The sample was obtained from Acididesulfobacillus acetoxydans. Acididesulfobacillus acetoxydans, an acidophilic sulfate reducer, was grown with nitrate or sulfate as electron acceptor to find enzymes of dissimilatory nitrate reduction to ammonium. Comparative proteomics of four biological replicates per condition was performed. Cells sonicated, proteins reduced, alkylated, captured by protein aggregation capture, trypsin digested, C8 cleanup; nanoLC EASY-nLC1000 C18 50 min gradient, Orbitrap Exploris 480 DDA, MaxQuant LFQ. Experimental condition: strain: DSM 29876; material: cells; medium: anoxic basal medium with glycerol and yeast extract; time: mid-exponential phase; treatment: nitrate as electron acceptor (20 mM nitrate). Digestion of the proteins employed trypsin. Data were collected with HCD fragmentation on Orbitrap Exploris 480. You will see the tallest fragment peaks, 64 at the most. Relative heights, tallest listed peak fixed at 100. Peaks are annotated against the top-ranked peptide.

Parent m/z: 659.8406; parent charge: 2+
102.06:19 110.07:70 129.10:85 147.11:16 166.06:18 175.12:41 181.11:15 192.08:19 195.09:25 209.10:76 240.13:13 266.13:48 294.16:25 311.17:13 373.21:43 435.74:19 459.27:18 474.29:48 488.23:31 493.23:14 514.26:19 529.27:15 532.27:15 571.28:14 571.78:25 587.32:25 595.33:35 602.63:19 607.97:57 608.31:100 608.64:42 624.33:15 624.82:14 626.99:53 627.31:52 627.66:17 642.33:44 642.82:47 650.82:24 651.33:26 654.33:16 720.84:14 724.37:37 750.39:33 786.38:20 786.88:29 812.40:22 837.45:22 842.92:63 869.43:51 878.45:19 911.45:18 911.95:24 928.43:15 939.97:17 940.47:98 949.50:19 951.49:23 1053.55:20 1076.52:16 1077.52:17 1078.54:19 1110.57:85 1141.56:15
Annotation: E immonium = 102.06, H immonium = 110.07, y1 = 175.12, a2 = 181.11, b2 = 209.10, b3 = 266.13, y5 = 529.27, y12++ = 624.33, p-H2O++ = 650.82, p-NH3++ = 651.33, y7 = 812.40, y8 = 869.43, y9 = 940.47, y10 = 1053.55, y11 = 1110.57
Best match: AHGIAGPWPAGER
Match confidence: 0.99
Modifications: none
Calculated monoisotopic mass: 1317.6578 Da
Matched intensity: 31%
Cleavages seen: 8 of 12
Protein match: histidine kinase (DEACI_0998, A0A8S0Y274)
Location: 238-250
Species: Acididesulfobacillus acetoxydans
Residues the ladder does not order: P7-W8, P9-E12
Likely also present: VGHIDRGYENLEEKYR, 3+, precursor 660.00. Ions: b3 = 294.16, y4 = 595.33, y5 = 724.37, y6 = 837.45, y7 = 951.49